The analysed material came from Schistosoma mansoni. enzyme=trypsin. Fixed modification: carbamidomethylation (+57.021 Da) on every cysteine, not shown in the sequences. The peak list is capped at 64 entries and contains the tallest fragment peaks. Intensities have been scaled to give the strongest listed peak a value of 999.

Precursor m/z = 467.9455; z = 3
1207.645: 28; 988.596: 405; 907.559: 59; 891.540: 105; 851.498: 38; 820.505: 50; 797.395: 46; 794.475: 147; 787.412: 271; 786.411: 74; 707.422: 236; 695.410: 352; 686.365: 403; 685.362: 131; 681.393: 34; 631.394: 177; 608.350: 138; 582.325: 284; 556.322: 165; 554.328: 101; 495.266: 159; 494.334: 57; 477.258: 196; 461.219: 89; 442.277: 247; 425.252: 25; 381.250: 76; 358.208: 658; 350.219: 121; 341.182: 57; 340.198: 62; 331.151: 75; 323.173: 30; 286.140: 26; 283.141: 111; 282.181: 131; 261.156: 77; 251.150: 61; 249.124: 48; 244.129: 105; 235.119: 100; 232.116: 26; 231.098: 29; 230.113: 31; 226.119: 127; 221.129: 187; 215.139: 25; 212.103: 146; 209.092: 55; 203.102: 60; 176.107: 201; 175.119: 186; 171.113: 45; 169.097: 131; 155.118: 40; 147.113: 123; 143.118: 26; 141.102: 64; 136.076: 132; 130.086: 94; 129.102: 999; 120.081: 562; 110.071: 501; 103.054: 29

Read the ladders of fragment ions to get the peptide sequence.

The precursor's neutral mass is 1400.815 Da, given m/z 467.9455 and charge 3+.

y ladder, starting at 19.018 for water plus a proton, read from the C-terminus:
y1 147.113: +128.095 = K
y2 261.156: +114.043 = N
y3 358.208: +97.052 = P
y4 495.266: +137.058 = H
y5 608.350: +113.084 = L/I
y6 707.422: +99.072 = V
y7 820.505: +113.083 = L/I
y8 891.540: +71.035 = A
y9 988.596: +97.056 = P
Taking the last y ion from MH+ leaves 413.23 = a gap of unknown composition

Reading from the N-terminal end, the b series starts at a proton (1.007):
b2 171.113: +170.106 = possibly A + V, or G + L/I (order not shown)
b3 286.140: +115.027 = D
b ion 582.325: +296.185 = a gap of unknown composition
b ion 695.410: +113.085 = L/I
b ion 794.475: +99.065 = V
b ion 907.559: +113.084 = L/I

From b 286.140, y 988.596 and the neutral mass: 128.09 = K

What the steps support is [gap 170.106]DKPALVLHPNK; they leave the rest open. Mass does not tell L from I, so L stands for either.

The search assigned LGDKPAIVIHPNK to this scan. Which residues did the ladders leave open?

- LG: calculated 170.106, observed 170.106
Whole peptide: calculated 1400.814 Da, measured 1400.815.

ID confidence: 0.99
Matched peaks: {"147.113": "y1", "261.156": "y2", "358.208": "y3", "495.266": "y4", "608.350": "y5", "707.422": "y6", "820.505": "y7", "891.540": "y8", "988.596": "y9", "171.113": "b2", "286.140": "b3", "582.325": "b6", "695.410": "b7", "794.475": "b8", "907.559": "b9", "129.102": "y1-H2O", "130.086": "y1-NH3", "244.129": "y2-NH3", "340.198": "y3-H2O", "341.182": "y3-NH3", "477.258": "y4-H2O", "143.118": "a2", "554.328": "a6", "282.181": "int PAI", "350.219": "int VIH", "381.250": "int PAIV", "494.334": "int PAIVI", "631.394": "int PAIVIH", "110.071": "imm. H"}
Likely also present: FTENPGLR (2+, m/z 467.24): y1 175.119, b2 249.124, y4 442.277, y5 556.322, y6 685.362, y7 786.411